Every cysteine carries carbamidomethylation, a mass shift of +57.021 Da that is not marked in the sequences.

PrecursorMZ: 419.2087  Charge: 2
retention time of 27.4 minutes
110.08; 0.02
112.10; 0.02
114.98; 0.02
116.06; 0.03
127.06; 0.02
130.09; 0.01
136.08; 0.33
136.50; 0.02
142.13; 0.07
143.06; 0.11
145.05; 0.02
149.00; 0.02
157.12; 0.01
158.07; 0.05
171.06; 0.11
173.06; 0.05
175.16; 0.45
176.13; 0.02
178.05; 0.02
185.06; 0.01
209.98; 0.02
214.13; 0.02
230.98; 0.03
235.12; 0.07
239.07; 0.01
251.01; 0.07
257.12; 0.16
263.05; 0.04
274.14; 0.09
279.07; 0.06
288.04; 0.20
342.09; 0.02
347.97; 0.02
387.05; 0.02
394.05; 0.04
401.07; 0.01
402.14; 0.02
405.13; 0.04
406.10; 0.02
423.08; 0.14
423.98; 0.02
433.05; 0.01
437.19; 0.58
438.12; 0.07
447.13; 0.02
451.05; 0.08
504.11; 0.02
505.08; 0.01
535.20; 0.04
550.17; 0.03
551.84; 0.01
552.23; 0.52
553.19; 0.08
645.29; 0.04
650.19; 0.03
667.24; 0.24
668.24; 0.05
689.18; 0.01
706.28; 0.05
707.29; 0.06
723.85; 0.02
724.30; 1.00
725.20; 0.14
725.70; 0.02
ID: LGDDYVR (confidence 99%)
Modified residues: none | Molecular formula: C36H56N10O13 | Calculated mass: 836.4028 Da | Intensity explained: 74% | Bond coverage: 6 of 6 | Neutral mass: 836.403 Da
Peak labels:
136.08,immonium Y
143.06,a2
158.07,y1-NH3
171.06,b2
175.16,y1
257.12,y2-NH3
274.14,y2
437.19,y3
438.12,y3 isotope
535.20,y4-NH3
552.23,y4
553.19,y4 isotope
645.29,b6-H2O
650.19,y5-NH3
667.24,y5
668.24,y5 isotope
706.28,y6-H2O
707.29,y6-NH3
724.30,y6
725.20,y6 isotope

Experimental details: The proteins were cleaved with trypsin. For these spectra the fragmentation method was HCD. MS2 resolution: low (0.5 m/z tolerance).